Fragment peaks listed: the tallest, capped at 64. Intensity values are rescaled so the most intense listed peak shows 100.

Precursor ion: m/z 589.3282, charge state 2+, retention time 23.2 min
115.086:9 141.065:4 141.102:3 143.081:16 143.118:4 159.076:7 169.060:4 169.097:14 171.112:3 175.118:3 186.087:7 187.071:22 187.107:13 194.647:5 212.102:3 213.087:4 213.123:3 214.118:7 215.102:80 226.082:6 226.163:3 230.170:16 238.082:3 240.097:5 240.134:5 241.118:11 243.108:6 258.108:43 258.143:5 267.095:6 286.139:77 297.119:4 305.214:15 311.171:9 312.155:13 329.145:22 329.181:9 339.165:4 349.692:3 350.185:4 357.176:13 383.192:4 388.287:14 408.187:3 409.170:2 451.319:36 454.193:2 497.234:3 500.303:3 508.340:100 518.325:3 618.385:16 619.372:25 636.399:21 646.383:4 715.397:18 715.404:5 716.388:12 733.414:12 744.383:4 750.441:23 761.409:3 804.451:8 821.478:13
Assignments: internal-AA-28 = 115.086, internal-AA = 143.081, internal-DA-28 = 159.076, internal-AN = 186.087, internal-DA = 187.071, a2 = 187.107, internal-AAA = 214.118, b2 = 215.102, internal-NQ = 243.108, internal-DAA = 258.108, a3 = 258.143, b3 = 286.139, whole tag = 305.214, internal-DAAA = 329.145, a4 = 329.181, b4-18 = 339.165, b4 = 357.176, y1 = 451.319, y2 = 508.340, y3-18 = 618.385, y3-17 = 619.372, y3 = 636.399, y4-17 = 733.414, y4 = 750.441, y5-17 = 804.451, y5 = 821.478
Proposed sequence: VDAAANQGK[TMTpro] [secure, 99%]
Elemental formula: C43[13C]7H85N13[15N]2O17 | Precursor error: -0.4 ppm | Bonds covered: 7 of 8 | Measured neutral mass: 1176.642 Da | Order taken from the database: V1-D2

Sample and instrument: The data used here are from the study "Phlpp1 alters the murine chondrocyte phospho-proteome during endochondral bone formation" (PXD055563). Species of origin: Mus musculus. Sample conditions: material: chondrocytes; extract: total protein (unenriched); fraction: 12. Digestion protease: trypsin. The instrument was Orbitrap Fusion Lumos.